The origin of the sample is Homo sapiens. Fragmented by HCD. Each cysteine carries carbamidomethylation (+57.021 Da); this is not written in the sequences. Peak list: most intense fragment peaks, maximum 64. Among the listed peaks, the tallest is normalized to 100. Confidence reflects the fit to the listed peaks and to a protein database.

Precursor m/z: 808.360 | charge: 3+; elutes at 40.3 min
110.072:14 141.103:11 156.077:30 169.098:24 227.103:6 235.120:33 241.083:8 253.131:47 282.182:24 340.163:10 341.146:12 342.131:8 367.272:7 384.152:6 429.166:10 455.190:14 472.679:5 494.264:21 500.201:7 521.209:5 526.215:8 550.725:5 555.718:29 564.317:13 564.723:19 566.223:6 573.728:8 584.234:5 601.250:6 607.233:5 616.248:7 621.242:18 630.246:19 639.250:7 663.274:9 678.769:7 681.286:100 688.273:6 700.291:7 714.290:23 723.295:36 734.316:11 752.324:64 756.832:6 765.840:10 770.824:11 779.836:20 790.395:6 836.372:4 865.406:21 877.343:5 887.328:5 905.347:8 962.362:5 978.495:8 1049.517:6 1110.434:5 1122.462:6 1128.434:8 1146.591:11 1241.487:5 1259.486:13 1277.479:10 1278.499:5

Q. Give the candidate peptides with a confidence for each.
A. EEENEHHGPSMPALIAPEDSPH 99%

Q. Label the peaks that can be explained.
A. 156.077: y1, 253.131: y2, 340.163: y3, 455.190: y4, 584.234: y5, 681.286: y6, 341.146: y6^2, 752.324: y7, 865.406: y8, 978.495: y9, 1146.591: y11, 905.347: b7, 962.362: b8, 573.728: b10^2, 1277.479: b11, 639.250: b11^2, 723.295: b13^2, 779.836: b14^2, 836.372: b15^2, 235.120: y2-H2O, 566.223: y5-H2O, 663.274: y6-H2O, 734.316: y7-H2O, 241.083: b2-H2O, 887.328: b7-H2O, 472.679: b8-H2O^2, 521.209: b9-H2O^2, 1128.434: b10-H2O, 564.723: b10-H2O^2, 1259.486: b11-H2O, 630.246: b11-H2O^2, 678.769: b12-H2O^2, 714.290: b13-H2O^2, 770.824: b14-H2O^2, 877.343: a7, 141.103: internal PA-CO, 169.098: internal PA, 227.103: internal PE, 282.182: internal PAL, 342.131: internal PED, 429.166: internal PEDS, 526.215: internal PEDSP, 110.072: immonium H

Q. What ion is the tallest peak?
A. m/z 681.286, ion y6, the last 6 residues (PEDSPH), charge 1+.

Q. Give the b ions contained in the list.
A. b7, b8, b10, b11, b13, b14 and b15.